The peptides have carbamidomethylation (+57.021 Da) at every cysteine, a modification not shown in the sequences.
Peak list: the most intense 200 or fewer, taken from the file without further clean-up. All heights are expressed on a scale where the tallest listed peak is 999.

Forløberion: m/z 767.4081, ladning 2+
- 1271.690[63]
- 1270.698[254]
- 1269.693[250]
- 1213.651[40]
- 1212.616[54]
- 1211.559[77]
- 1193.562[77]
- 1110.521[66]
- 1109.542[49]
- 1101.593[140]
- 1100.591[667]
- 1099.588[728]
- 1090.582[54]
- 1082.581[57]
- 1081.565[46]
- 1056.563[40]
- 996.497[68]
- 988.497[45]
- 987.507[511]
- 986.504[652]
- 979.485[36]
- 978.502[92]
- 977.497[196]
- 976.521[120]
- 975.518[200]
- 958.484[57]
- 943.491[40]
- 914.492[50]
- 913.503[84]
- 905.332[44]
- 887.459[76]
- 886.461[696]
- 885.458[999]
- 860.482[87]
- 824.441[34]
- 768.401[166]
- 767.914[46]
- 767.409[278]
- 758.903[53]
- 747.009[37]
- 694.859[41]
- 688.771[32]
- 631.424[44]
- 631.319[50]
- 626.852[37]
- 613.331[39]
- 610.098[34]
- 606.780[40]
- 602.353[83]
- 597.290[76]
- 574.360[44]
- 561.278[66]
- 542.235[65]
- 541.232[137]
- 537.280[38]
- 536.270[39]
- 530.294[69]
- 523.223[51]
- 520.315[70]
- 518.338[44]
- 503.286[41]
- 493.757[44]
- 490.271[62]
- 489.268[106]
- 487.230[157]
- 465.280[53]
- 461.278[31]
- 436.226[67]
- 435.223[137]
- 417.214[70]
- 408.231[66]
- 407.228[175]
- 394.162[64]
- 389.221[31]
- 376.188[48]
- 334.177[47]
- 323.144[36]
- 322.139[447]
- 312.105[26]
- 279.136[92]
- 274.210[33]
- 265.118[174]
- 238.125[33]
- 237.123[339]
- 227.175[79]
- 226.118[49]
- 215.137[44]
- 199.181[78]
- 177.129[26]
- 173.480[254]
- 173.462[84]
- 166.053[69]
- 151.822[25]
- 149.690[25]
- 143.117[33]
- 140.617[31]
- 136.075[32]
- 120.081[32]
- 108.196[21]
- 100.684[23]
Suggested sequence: TYGILTPNLWAER (confidence 99%)
Precursor error: +1.9 ppm
Share of listed intensity explained: 63%
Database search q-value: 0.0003
Precursor neutral mass: 1532.802 Da
Stretches of unproven order: T1-Y2, P7-L9, W10-R13
Interpreted peaks: immonium Y at 136.075; IL-CO internal at 199.181; LT internal at 215.137; IL internal at 227.175; a2 at 237.123; a2 isotope at 238.125; b2 at 265.118; b3 at 322.139; b3 isotope at 323.144; YGI internal at 334.177; a4 at 407.228; a4 isotope at 408.231; b4-H2O at 417.214; b4 at 435.223; b4 isotope at 436.226; y8++ at 493.757; b5-H2O at 530.294; y4 at 561.278; parent++ at 767.409; parent++ isotope at 767.914; y7 at 885.458; y7 isotope at 886.461; y7 2nd isotope at 887.459; y8 at 986.504; y8 isotope at 987.507; y9 at 1099.588; y9 isotope at 1100.591; y9 2nd isotope at 1101.593; y11 at 1269.693; y11 isotope at 1270.698; y11 2nd isotope at 1271.690

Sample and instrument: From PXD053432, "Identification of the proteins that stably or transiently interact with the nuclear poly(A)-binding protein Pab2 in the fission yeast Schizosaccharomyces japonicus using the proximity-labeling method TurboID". In terms of species, the sample is from Schizosaccharomyces japonicus. Experimental condition: material: vegetative cells; genotype: Pab2-TurboID fusion; treatment: bait: Pab2-TurboID proximity labeling; extract: streptavidin enrichment of biotinylated proteins. The proteins were cleaved with trypsin. These are HCD spectra acquired on Orbitrap Fusion.